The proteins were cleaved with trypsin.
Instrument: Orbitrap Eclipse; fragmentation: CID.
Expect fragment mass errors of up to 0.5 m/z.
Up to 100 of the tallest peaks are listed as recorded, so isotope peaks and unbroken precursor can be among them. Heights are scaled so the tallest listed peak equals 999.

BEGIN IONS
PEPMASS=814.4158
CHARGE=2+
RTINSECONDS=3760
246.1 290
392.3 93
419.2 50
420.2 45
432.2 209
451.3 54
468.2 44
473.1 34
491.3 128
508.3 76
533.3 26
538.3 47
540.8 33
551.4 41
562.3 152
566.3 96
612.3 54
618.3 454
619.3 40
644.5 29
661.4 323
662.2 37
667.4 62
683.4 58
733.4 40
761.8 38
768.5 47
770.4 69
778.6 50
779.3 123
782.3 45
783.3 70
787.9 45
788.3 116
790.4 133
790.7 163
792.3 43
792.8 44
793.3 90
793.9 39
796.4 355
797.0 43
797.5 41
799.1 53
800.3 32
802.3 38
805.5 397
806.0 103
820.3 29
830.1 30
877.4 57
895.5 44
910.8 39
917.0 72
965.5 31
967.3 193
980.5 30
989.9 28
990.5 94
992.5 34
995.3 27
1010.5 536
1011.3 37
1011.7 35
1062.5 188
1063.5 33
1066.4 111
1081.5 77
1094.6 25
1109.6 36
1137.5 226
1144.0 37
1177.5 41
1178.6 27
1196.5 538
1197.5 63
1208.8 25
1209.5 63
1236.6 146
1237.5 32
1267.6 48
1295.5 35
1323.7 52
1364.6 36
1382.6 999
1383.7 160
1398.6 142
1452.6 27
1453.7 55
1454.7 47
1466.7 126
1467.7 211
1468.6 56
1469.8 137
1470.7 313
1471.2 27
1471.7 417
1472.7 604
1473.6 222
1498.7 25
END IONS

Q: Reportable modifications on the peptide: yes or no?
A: Yes. Mods: a TMTpro tag on the N-terminus.

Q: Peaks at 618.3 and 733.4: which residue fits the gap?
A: Peak-to-peak difference 115.1; matches aspartate (D), residue mass 115.0.

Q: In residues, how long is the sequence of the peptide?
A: The peptide has 13 residues.

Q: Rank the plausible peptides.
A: (tmtpro)-SVAVFSDADADAR
Match probability: 0.99

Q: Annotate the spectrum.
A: 246.1 y2; 392.3 b1; 432.2 y4; 491.3 b2; 562.3 b3; 618.3 y6; 619.3 y6 isotope; 661.4 b4; 733.4 y7; 790.4 b5-H2O; 802.3 y8-H2O; 805.5 prec-H2O++; 820.3 y8; 877.4 b6-H2O; 895.5 b6; 967.3 y9; 992.5 b7-H2O; 1010.5 b7; 1066.4 y10; 1137.5 y11; 1196.5 b9; 1197.5 b9 isotope; 1236.6 y12; 1237.5 y12 isotope; 1267.6 b10; 1364.6 b11-H2O; 1382.6 b11; 1383.7 b11 isotope; 1453.7 b12; 1454.7 b12 isotope

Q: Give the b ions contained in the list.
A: b1, b2, b3, b4, b6, b7, b9, b10, b11 and b12.

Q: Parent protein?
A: biotin carboxylase (J4032_30880, A0ABY3WRL7), residues 28 to 40 (other genes whose proteins hold it: 1).

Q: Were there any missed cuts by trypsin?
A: Zero missed sites.

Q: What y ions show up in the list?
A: y2, y4, y6, y7, y8, y9, y10, y11 and y12.